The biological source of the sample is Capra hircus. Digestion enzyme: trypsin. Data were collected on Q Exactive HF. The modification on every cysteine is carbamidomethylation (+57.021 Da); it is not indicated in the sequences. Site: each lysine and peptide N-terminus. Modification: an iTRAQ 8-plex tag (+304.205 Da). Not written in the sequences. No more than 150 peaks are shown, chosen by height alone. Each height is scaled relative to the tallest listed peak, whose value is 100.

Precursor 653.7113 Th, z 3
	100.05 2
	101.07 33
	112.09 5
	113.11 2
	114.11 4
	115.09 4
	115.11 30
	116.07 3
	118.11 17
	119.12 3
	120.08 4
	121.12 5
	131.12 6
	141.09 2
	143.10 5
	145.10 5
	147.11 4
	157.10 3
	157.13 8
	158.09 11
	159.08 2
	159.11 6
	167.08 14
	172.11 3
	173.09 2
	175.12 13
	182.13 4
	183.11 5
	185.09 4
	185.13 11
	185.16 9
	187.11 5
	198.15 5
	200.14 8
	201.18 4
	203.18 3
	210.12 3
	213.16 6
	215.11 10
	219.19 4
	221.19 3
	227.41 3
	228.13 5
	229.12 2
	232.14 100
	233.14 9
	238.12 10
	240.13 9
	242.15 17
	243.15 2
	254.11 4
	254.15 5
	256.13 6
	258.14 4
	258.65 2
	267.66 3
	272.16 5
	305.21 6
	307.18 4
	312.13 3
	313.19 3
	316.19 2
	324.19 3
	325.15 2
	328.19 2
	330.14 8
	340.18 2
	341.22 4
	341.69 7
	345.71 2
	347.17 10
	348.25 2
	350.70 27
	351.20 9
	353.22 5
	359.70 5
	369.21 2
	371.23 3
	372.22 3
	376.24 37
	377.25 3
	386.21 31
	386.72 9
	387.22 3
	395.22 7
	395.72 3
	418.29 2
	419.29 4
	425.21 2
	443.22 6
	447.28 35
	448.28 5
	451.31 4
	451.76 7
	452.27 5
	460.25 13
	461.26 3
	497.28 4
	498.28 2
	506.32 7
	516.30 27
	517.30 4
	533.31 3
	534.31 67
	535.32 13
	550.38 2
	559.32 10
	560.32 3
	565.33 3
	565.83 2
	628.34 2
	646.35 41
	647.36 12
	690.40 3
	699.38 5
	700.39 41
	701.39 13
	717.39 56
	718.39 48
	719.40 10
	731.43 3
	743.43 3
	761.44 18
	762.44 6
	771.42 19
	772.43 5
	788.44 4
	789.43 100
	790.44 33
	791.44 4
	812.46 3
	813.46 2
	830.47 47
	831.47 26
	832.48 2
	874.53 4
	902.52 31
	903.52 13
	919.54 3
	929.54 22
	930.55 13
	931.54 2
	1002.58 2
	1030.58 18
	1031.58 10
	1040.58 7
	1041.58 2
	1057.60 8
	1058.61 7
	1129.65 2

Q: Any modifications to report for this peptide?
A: No modification to report.

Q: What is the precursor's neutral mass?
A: Computed: 1958.112 Da. Method: (m/z − 1.00728) × 3.

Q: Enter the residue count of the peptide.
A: Its length is 17 residues.

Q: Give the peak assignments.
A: imm. Q at 101.07; imm. R-NH3 at 112.09; reporter at 113.11; reporter at 114.11; reporter at 115.11; reporter at 118.11; reporter at 119.12; reporter at 121.12; int. SP-CO at 157.10; int. AL-CO at 157.13; y1-NH3 at 158.09; int. AS at 159.08; int. SV-CO at 159.11; int. SP-H2O at 167.08; y1 at 175.12; int. SP at 185.09; int. AL at 185.13; int. VL-CO at 185.16; int. SV at 187.11; int. QV-CO at 200.14; int. VL at 213.16; y2-NH3 at 215.11; int. QV at 228.13; int. LD at 229.12; y2 at 232.14; y2 M+1 at 233.14; int. ASP-H2O at 238.12; int. ASV-H2O at 240.13; int. LQ at 242.15; int. LQ M+1 at 243.15; int. SAL-H2O at 254.15; int. ASP at 256.13; int. ASV at 258.14; int. SAL at 272.16; int. ALQ at 313.19; int. VLD at 328.19; y3-NH3 at 330.14; int. LQV at 341.22; y3 at 347.17; int. PSAL at 369.21; int. VLAS at 371.23; a2 at 419.29; y4-NH3 at 443.22; b2 at 447.28; b2 M+1 at 448.28; y4 at 460.25; y4 M+1 at 461.26; a3 at 506.32; b3-H2O at 516.30; b3-H2O M+1 at 517.30; b3 at 534.31; b3 M+1 at 535.32; y5 at 559.32; y5 M+1 at 560.32; y6-H2O at 628.34; y6 at 646.35; y6 M+1 at 647.36; y7-H2O at 699.38; b5-H2O at 700.39; b5-H2O M+1 at 701.39; y7 at 717.39; y7 M+1 at 718.39; y7 M+2 at 719.40; a6 at 761.44; a6 M+1 at 762.44; b6-H2O at 771.42; b6-H2O M+1 at 772.43; b6 at 789.43; b6 M+1 at 790.44; b6 M+2 at 791.44; y8-H2O at 812.46; y8-H2O M+1 at 813.46; y8 at 830.47; y8 M+1 at 831.47; y8 M+2 at 832.48; a7 at 874.53; b7 at 902.52; b7 M+1 at 903.52; y9 at 929.54; y9 M+1 at 930.55; a8 at 1002.58; b8 at 1030.58; b8 M+1 at 1031.58; y10-NH3 at 1040.58; y10-NH3 M+1 at 1041.58; y10 at 1057.60; y10 M+1 at 1058.61; b9 at 1129.65

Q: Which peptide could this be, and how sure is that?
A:
1. AASPSALQVLASVLDGR [secure]

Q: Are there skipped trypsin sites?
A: No site was missed.

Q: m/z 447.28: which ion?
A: m/z 447.28: b2, the first 2 residues (AA), charge 1+.

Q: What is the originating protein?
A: Retinoic acid receptor responder 1 (RARRES1, A0A452FFK6), residues 73 to 89.